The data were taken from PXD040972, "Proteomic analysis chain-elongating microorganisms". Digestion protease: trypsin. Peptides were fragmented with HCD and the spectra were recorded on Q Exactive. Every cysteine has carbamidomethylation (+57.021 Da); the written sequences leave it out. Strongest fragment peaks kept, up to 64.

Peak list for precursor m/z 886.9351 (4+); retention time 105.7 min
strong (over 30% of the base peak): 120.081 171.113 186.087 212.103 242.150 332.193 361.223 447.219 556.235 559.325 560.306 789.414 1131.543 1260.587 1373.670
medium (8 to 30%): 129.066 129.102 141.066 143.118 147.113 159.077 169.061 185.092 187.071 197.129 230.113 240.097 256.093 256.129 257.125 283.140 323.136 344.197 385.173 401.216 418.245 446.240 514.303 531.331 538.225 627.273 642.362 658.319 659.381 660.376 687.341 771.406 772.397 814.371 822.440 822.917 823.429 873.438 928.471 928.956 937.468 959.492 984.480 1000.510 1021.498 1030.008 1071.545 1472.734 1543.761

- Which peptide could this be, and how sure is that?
  LGAFGLTEPNAGTDAAGQQTTAVLEGDHYVLN[+0.9840]GQK, probability 99%

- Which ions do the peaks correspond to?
  - y1, 147.113
- y3, 332.193
- y4, 447.219
- y5, 560.306
- y7, 822.440
- y8, 959.492
- y10, 1131.543
- y11, 1260.587
- y12, 1373.670
- y12^2, 687.341
- y13, 1472.734
- y14^2, 772.397
- y15^2, 822.917
- y16^2, 873.438
- y17^2, 937.468
- y19^2, 1030.008
- b2, 171.113
- b3, 242.150
- b5, 446.240
- b6, 559.325
- b7, 660.376
- b8, 789.414
- b10, 1000.510
- b11, 1071.545
- y1-H2O, 129.102
- y17-H2O^2, 928.471
- y17-NH3^2, 928.956
- y19-NH3^2, 1021.498
- b7-H2O, 642.362
- b8-H2O, 771.406
- a2, 143.118
- a5, 418.245
- a6, 531.331
- internal-GA, 129.066
- internal-GT-H2O, 141.066
- internal-GT, 159.077
- internal-NA, 186.087
- internal-DA, 187.071
- internal-PN, 212.103
- internal-QT, 230.113
- internal-QQ, 257.125
- internal-PNA, 283.140
- internal-PNAGTD, 556.235
- imm. F, 120.081

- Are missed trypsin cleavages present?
  Missed sites: 0.